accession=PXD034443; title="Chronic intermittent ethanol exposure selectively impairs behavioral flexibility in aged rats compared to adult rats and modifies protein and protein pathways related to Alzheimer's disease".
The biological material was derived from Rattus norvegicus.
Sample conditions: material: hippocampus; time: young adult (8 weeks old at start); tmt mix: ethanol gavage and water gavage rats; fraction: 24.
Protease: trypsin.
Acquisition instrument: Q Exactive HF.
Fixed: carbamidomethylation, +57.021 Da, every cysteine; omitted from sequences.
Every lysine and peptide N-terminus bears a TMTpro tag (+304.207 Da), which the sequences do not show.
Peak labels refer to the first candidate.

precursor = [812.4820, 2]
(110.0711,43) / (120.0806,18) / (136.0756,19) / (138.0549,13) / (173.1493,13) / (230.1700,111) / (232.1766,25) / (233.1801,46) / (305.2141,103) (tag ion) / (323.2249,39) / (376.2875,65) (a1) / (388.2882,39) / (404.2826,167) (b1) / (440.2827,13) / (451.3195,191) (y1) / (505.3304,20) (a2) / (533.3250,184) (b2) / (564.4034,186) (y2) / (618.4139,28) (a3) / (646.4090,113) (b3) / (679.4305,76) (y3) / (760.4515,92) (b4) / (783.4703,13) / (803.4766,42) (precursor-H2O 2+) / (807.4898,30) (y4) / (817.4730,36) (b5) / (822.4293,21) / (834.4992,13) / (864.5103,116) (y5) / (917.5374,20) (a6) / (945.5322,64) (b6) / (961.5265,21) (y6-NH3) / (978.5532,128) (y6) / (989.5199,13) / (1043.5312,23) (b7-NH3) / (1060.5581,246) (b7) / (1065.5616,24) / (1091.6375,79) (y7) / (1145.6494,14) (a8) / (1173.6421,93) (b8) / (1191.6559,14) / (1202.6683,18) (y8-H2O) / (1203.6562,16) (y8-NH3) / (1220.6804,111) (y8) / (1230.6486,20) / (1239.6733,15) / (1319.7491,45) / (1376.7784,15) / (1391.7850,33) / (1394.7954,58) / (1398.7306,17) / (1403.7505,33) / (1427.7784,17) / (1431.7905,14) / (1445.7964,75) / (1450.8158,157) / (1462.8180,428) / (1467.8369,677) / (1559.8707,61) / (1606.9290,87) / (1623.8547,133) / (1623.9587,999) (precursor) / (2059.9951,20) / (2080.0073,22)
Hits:
* VEINGQDLK: 0.99
Theoretical neutral mass: 1622.9489 Da
Share of listed intensity explained: 58%
Backbone bonds with an ion: 8 of 8
Measured neutral mass: 1622.949 Da
Residues the ladder does not order: none